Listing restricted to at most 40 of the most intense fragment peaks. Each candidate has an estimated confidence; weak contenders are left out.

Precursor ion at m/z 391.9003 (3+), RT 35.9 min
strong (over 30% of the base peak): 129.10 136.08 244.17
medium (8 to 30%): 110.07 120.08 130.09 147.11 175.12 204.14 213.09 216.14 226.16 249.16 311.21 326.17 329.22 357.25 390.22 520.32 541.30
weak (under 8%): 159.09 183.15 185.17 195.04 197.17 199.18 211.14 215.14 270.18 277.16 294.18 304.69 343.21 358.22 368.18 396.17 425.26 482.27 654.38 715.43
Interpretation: SKLPDIYIPK (high, 99%)
Calculated mass: 1172.6805 Da | Precursor error: -1.2 ppm
Assigned peaks:
m/z 244.17: y2+
m/z 136.08: imm. Y
m/z 129.10: y1-H2O+
m/z 329.22: b3+
m/z 147.11: y1+
m/z 216.14: b2+
m/z 311.21: b3-H2O+
m/z 541.30: b5+
m/z 249.16: internal IY-CO
m/z 226.16: y2-H2O+
m/z 213.09: internal PD
m/z 326.17: internal LPD
m/z 357.25: y3+
m/z 130.09: y1-NH3+
m/z 520.32: y4+
m/z 654.38: b6+
m/z 277.16: internal IY
m/z 211.14: internal LP
m/z 183.15: internal LP-CO

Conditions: The peptides come from proteins digested with trypsin. Fragmented by HCD.